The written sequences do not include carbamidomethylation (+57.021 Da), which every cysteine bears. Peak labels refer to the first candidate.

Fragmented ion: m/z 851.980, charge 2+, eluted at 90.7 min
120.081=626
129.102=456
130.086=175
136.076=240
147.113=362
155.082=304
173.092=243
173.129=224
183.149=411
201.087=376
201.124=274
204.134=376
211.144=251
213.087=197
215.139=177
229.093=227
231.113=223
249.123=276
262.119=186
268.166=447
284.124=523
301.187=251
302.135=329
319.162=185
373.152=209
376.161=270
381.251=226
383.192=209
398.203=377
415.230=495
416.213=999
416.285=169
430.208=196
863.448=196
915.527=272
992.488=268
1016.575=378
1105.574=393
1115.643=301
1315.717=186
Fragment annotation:
147.113 → y1+ +K
416.285 → y4+ +LGV
915.527 → y10+
1016.575 → y11+ +T
1115.643 → y12+ +V
129.102 → y1-H2O+
130.086 → y1-NH3+
120.081 → F immonium
Best candidate: VNGGFIVTGGSANLLGVK
Estimated probability: 90%
Competing matches: none in contention
Modifications: none
Theoretical neutral mass: 1701.9414 Da
Explained intensity: 22%
Backbone bonds with an ion: 5 of 17
Species: Staphylococcus aureus
Measured neutral mass: 1701.945 Da

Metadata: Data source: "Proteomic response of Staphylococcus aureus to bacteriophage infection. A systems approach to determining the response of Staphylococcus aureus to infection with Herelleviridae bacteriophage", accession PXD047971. Sample organism: Staphylococcus aureus. The study asks how a phage-resistant clinical Staphylococcus aureus strain of sequence type 239 responds to infection with a Herelleviridae phage. Exponential cultures were either infected with phage vB_SauM-515A1 at MOI 10 or left uninfected for 30 min, in three biological replicates, and analysed by proteomics alongside transcriptomics. Experimental condition: strain: SA191REV (sequence type 239); material: cells; medium: LB. Proteins were cut into peptides with trypsin. What were the spectra measured on? Q Exactive HF.